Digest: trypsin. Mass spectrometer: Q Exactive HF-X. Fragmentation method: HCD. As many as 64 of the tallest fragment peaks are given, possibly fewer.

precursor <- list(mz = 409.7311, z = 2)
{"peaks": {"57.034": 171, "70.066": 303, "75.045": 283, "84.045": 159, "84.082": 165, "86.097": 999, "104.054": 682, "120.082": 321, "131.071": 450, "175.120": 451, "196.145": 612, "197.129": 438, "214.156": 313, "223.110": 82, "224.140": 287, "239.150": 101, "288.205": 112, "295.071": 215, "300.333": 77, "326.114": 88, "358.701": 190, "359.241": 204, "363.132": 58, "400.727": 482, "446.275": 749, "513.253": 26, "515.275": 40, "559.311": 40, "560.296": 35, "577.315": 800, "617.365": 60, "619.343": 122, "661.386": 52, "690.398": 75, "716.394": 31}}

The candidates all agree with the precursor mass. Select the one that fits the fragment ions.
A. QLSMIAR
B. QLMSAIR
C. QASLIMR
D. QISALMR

QLMSAIR, choice B.

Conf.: 0.99
Ions assigned:
* 86.097 = imm. L/I
* 577.315 = y5
* 446.275 = y4
* 104.054 = imm. M
* 400.727 = precursor-H2O^2
* 175.120 = y1
* 214.156 = a2
* 224.140 = b2-H2O
* 359.241 = y3
* 84.045 = imm. Q-NH3
* 288.205 = y2
* 690.398 = y6
* 513.253 = b5-H2O